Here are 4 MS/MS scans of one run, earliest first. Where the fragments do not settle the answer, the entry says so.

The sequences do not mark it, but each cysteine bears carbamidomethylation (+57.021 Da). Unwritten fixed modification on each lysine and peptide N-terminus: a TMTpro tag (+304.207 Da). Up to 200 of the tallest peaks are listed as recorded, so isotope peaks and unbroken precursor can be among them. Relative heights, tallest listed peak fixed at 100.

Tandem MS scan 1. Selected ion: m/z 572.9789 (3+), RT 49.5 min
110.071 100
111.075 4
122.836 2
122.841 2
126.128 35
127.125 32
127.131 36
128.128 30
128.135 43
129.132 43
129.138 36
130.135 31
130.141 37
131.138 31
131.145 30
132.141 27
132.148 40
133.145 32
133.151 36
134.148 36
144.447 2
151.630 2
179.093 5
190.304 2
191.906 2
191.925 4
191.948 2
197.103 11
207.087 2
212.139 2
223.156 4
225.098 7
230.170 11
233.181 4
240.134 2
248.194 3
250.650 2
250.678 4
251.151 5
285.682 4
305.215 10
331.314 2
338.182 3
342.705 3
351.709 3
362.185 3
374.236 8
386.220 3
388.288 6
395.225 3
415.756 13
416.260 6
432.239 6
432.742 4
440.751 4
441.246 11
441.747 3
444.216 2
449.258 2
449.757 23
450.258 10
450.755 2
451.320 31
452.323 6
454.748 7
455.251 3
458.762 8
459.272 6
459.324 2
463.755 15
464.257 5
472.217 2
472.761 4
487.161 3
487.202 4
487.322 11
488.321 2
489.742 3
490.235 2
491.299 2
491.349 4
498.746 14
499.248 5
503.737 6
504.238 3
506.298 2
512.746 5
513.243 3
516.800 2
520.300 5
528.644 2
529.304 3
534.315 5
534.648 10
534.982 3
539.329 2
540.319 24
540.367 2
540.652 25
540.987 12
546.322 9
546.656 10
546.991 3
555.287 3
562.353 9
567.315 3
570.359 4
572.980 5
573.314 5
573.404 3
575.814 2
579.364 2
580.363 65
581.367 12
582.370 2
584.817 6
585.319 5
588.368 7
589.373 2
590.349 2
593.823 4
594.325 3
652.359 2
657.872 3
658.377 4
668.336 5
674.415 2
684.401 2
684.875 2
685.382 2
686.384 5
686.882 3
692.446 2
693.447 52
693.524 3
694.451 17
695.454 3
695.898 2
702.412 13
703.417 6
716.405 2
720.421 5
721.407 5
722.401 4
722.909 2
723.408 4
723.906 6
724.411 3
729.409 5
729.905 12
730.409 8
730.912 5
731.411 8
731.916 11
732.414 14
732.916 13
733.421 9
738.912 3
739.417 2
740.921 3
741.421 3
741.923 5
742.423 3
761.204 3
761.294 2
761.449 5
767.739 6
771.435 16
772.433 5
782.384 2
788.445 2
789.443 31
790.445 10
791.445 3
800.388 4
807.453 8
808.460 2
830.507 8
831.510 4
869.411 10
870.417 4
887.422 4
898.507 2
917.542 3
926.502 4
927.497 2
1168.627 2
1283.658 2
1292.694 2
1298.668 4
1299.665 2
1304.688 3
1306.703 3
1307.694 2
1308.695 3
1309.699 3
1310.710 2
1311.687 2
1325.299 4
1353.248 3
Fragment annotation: 451.320 y1, 580.363 y2, 693.447 y3, 830.507 y4, 415.756 y4^2+, 917.542 y5, 459.272 y5^2+, 472.217 b1, 800.388 b4, 887.422 b5, 512.746 b6^2+, 562.353 y2-H2O, 487.322 b2-H3PO4, 588.368 b3-H3PO4, 668.336 b3-H2O, 702.412 b4-H3PO4, 782.384 b4-H2O, 789.443 b5-H3PO4, 869.411 b5-H2O, 926.502 b6-H3PO4, 463.755 b6-H3PO4^2+, 503.737 b6-H2O^2+, 520.300 b7-H3PO4^2+, 1168.627 b8-H3PO4, 584.817 b8-H3PO4^2+, 444.216 a1, 540.319 p-H3PO4^3+, 572.980 p^3+, 197.103 SH-CO internal, 207.087 SH-H2O internal, 223.156 HL-CO internal, 225.098 SH internal, 251.151 HL internal, 338.182 SHL internal, 110.071 Imm-H, 305.215 tag ion, 126.128 tag reporter, 127.125 tag reporter, 127.131 tag reporter, 128.128 tag reporter, 128.135 tag reporter, 129.132 tag reporter, 129.138 tag reporter, 130.135 tag reporter, 130.141 tag reporter, 131.138 tag reporter, 131.145 tag reporter, 132.141 tag reporter, 132.148 tag reporter, 133.145 tag reporter, 133.151 tag reporter, 134.148 tag reporter, 111.075 Imm-H iso1, 416.260 y4^2+ iso1, 452.323 y1 iso1, 464.257 b6-H3PO4^2+ iso1, 488.321 b2-H3PO4 iso1, 504.238 b6-H2O^2+ iso1, 513.243 b6^2+ iso1, 540.652 p-H3PO4^3+ iso1, 540.987 p-H3PO4^3+ iso2, 573.314 p^3+ iso1, 581.367 y2 iso1, 582.370 y2 iso2, 585.319 b8-H3PO4^2+ iso1, 589.373 b3-H3PO4 iso1, 694.451 y3 iso1, 695.454 y3 iso2, 703.417 b4-H3PO4 iso1, 790.445 b5-H3PO4 iso1, 791.445 b5-H3PO4 iso2, 831.510 y4 iso1, 870.417 b5-H2O iso1
Proposed peptide: S[Phospho]LTNSHLEK
How sure: 0.99
Runners-up: n/a

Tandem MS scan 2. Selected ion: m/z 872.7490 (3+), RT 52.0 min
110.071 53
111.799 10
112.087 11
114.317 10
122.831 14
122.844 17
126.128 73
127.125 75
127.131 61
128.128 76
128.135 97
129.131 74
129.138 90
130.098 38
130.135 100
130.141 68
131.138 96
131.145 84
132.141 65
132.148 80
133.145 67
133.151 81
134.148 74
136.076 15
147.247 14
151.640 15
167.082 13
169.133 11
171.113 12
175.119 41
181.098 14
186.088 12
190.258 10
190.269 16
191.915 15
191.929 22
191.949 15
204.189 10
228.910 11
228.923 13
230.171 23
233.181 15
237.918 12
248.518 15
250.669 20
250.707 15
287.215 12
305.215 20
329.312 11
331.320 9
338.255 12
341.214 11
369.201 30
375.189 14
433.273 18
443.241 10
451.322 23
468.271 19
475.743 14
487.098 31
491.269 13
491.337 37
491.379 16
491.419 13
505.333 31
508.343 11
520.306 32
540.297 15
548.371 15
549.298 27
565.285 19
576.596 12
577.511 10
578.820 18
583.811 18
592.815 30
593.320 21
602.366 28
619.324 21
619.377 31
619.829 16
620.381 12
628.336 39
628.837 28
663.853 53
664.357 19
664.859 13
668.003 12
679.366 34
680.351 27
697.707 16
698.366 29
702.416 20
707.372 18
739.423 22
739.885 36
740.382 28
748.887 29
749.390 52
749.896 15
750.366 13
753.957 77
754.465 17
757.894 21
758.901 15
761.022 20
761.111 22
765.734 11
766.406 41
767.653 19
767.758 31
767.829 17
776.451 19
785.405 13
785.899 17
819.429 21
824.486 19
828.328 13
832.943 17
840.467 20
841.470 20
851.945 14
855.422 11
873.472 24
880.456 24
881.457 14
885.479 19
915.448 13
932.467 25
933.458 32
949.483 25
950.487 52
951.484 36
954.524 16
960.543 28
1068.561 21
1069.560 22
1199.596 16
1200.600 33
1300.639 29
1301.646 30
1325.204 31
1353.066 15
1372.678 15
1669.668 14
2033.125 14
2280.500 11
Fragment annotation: 175.119 y1, 602.366 y5, 739.423 y6, 840.467 y7, 954.524 y8, 1068.561 y9, 1199.596 y10, 1300.639 y11, 785.405 y14^2+, 433.273 b1, 520.306 b2, 619.377 b3, 766.406 b4, 880.456 b5, 702.416 b4-CH4SO, 749.390 b4-NH3, 949.483 b6-H3PO4, 110.071 Imm-H, 112.087 Imm-R-NH3, 305.215 tag ion, 126.128 tag reporter, 127.125 tag reporter, 127.131 tag reporter, 128.128 tag reporter, 128.135 tag reporter, 129.131 tag reporter, 129.138 tag reporter, 130.135 tag reporter, 130.141 tag reporter, 131.138 tag reporter, 131.145 tag reporter, 132.141 tag reporter, 132.148 tag reporter, 133.145 tag reporter, 133.151 tag reporter, 134.148 tag reporter, 620.381 b3 iso1, 841.470 y7 iso1, 881.457 b5 iso1, 1069.560 y9 iso1, 1301.646 y11 iso1
Proposed peptide: QSVM[Oxidation]NS[Phospho]PTATMNNTHSNILR
How sure: 0.99
Runners-up: n/a

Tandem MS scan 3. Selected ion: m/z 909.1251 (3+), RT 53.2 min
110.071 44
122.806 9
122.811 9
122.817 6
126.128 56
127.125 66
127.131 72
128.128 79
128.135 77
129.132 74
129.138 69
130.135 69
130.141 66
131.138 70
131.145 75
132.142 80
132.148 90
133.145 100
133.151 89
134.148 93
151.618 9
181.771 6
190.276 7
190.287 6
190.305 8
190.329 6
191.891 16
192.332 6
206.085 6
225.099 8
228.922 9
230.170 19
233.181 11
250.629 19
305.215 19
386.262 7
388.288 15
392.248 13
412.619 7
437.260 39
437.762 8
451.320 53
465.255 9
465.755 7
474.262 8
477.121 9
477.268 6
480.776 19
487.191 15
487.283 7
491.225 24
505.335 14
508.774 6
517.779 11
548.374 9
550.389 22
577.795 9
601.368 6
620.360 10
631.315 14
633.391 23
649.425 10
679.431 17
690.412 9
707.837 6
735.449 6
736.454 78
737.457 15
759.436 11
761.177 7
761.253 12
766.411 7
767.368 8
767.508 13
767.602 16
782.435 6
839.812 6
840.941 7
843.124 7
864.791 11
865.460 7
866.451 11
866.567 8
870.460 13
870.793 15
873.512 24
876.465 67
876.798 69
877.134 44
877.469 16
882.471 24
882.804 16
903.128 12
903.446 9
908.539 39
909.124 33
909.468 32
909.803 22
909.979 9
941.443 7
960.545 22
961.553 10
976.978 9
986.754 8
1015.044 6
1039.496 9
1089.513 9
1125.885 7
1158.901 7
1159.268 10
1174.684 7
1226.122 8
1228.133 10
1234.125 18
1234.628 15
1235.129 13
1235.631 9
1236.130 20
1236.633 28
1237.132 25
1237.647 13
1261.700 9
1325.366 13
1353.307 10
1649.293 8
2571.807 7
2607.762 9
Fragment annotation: 451.320 y1, 550.389 y2, 679.431 y3, 736.454 y4, 873.512 y5, 437.260 y5^2+, 960.545 y6, 480.776 y6^2+, 1174.684 y8, 1261.700 y9, 840.941 y14^2+, 392.248 b1, 505.335 b2, 633.391 b3, 690.412 b4, 759.436 b5-H3PO4, 1039.496 b19-H3PO4^2+, 876.465 p-H3PO4^3+, 903.128 p-H2O^3+, 903.446 p-NH3^3+, 909.124 p^3+, 225.099 SH internal, 110.071 Imm-H, 305.215 tag ion, 126.128 tag reporter, 127.125 tag reporter, 127.131 tag reporter, 128.128 tag reporter, 128.135 tag reporter, 129.132 tag reporter, 129.138 tag reporter, 130.135 tag reporter, 130.141 tag reporter, 131.138 tag reporter, 131.145 tag reporter, 132.142 tag reporter, 132.148 tag reporter, 133.145 tag reporter, 133.151 tag reporter, 134.148 tag reporter, 437.762 y5^2+ iso1, 737.457 y4 iso1, 876.798 p-H3PO4^3+ iso1, 877.134 p-H3PO4^3+ iso2, 877.469 p-H3PO4^3+ iso3, 961.553 y6 iso1
Proposed peptide: SIQGS[Phospho]STSSSASSTLSHGEVK
How sure: 0.55
Runners-up: SIQGSS[Phospho]TSSSASSTLSHGEVK, probability 0.25; SIQGSST[Phospho]SSSASSTLSHGEVK, probability 0.20
The fragments leave the site open.

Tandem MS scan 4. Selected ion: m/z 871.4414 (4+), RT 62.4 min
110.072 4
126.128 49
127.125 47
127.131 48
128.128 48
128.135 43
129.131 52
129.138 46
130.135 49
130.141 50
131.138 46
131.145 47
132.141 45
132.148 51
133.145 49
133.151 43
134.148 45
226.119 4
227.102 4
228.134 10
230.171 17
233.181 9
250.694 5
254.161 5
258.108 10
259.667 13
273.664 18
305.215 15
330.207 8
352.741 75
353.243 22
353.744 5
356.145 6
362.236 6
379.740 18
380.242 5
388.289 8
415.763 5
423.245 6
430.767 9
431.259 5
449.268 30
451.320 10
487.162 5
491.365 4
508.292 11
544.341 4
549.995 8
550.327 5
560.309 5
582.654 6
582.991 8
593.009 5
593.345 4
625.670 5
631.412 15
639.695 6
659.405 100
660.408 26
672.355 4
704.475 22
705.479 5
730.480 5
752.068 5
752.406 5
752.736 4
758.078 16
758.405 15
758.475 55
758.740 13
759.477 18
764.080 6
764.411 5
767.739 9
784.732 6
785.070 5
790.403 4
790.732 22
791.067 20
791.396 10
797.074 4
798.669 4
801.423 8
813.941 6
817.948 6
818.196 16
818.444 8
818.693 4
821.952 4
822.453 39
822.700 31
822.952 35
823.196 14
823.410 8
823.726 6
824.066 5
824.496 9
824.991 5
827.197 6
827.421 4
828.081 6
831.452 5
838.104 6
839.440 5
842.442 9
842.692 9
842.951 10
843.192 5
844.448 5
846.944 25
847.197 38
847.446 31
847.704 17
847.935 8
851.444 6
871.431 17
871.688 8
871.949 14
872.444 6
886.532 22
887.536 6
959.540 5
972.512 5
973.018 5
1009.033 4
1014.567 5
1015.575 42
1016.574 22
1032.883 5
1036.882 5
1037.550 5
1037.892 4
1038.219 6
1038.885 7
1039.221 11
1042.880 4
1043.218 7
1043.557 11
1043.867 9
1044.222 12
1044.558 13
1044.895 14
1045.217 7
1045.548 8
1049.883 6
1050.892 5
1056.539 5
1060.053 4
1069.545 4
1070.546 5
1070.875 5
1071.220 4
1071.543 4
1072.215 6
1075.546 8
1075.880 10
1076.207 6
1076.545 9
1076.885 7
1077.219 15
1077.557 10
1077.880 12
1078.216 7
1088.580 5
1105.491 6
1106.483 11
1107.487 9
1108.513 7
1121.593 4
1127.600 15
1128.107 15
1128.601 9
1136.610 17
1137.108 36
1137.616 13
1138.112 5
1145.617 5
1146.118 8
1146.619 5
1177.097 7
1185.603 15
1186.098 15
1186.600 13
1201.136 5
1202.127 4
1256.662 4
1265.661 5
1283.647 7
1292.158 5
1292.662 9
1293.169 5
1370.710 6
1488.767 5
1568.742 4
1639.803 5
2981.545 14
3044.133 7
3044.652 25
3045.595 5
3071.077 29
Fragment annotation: 451.320 y1, 704.475 y3, 352.741 y3^2+, 582.654 y9^3+, 625.670 y10^3+, 362.236 b1, 449.268 b2, 659.405 b4, 758.475 b5, 886.532 b6, 1015.575 b7, 1370.710 b10, 430.767 y5-H3PO4^2+, 1069.545 y6-H2O, 972.512 y11-H3PO4^2+, 1185.603 y15-H3PO4^2+, 431.259 b2-H2O, 1639.803 b13-H3PO4, 631.412 a4, 730.480 a5, 846.944 p-H3PO4^4+, 356.145 EPE internal, 305.215 tag ion, 126.128 tag reporter, 127.125 tag reporter, 127.131 tag reporter, 128.128 tag reporter, 128.135 tag reporter, 129.131 tag reporter, 129.138 tag reporter, 130.135 tag reporter, 130.141 tag reporter, 131.138 tag reporter, 131.145 tag reporter, 132.141 tag reporter, 132.148 tag reporter, 133.145 tag reporter, 133.151 tag reporter, 134.148 tag reporter, 353.243 y3^2+ iso1, 353.744 y3^2+ iso2, 582.991 y9^3+ iso1, 660.408 b4 iso1, 705.479 y3 iso1, 759.477 b5 iso1, 847.197 p-H3PO4^4+ iso1, 847.446 p-H3PO4^4+ iso2, 847.704 p-H3PO4^4+ iso3, 887.536 b6 iso1, 973.018 y11-H3PO4^2+ iso1, 1016.574 b7 iso1, 1070.546 y6-H2O iso1, 1071.543 y6-H2O iso2, 1186.098 y15-H3PO4^2+ iso1, 1186.600 y15-H3PO4^2+ iso2
Proposed peptide: GSPIVQEPEEAS[Phospho]EPKEESS[Phospho]PRK
How sure: 0.85
Runners-up: GSPIVQEPEEAS[Phospho]EPKEES[Phospho]SPRK, probability 0.10
The fragments leave the site open.

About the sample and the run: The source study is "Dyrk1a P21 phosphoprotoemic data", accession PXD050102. The sample analysed here came from Mus musculus. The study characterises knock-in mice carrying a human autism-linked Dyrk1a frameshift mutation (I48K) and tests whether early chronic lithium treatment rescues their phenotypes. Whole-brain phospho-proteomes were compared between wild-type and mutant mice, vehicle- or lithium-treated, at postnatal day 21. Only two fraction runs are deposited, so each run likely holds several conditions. The sample: material: whole brain; time: postnatal day 21; extract: phosphopeptide immunoaffinity enrichment. Proteolysis was carried out with trypsin. Instrument = Orbitrap Fusion; fragmentation = HCD.